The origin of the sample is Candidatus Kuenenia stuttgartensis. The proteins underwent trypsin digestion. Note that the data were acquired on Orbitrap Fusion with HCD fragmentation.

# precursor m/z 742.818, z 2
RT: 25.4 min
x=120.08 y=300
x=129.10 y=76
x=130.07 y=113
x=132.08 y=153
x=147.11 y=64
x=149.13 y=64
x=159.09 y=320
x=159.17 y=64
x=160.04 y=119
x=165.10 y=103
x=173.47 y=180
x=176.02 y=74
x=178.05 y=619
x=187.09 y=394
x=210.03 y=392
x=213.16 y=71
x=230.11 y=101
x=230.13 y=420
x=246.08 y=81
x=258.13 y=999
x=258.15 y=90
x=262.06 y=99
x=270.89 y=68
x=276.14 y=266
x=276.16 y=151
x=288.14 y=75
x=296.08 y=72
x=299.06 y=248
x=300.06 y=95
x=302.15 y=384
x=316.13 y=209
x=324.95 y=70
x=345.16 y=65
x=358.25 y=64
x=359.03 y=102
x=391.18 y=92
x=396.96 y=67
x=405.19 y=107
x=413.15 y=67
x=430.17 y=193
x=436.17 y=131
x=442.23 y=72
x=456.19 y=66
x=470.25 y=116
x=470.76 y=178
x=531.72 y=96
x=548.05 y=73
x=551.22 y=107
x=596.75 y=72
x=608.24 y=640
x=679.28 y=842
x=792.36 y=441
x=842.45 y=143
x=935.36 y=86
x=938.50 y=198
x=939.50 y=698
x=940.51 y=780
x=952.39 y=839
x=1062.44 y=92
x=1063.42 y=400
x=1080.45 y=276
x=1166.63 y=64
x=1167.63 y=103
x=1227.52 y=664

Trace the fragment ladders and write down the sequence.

The precursor has m/z 742.818 and charge 2+, which gives a neutral mass of 1483.621 Da.

y series read C-terminus first; origin at water plus a proton (19.018):
y1 147.11: +128.09 = K
y2 276.16: +129.05 = E
y3 391.18: +115.02 = D
y4 551.22: +160.04 = C(+57.02)
y5 608.24: +57.02 = G
y6 679.28: +71.04 = A
y7 792.36: +113.08 = L/I
y8 952.39: +160.03 = C(+57.02)
y9 1080.45: +128.06 = Q
y10 1227.52: +147.07 = F
Intact peptide (MH+) less the final y ion: 257.11 = tentatively A + W, or E + Q, order unknown

The b-ion series, read from the N-terminus, with a start of 1.007 (one proton):
b2 258.13: +257.12 = tentatively A + W, or E + K, order unknown
b3 405.19: +147.06 = F

Reading, N- to C-terminus: [257.12]FQC[+57.0215]LAGC[+57.0215]DEK (unresolved stretches are given as masses). L = Leu or Ile.

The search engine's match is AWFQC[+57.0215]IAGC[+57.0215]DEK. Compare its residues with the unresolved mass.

AW weighs 257.116, for the gap of 257.12.
The peptide's calculated mass is 1483.622 Da.

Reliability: secure
Matched peaks: 120.08 F immonium | 129.10 y1-H2O | 147.11 y1 | 159.09 W immonium | 230.13 a2 | 258.13 b2 | 258.15 y2-H2O | 276.14 FQ internal | 276.16 y2 | 345.16 C[+57.0215]IA internal | 391.18 y3 | 405.19 b3 | 436.17 FQC[+57.0215] internal | 531.72 y9-H2O^2+ | 551.22 y4 | 608.24 y5 | 679.28 y6 | 792.36 y7 | 935.36 y8-NH3 | 952.39 y8 | 1062.44 y9-H2O | 1063.42 y9-NH3 | 1080.45 y9 | 1227.52 y10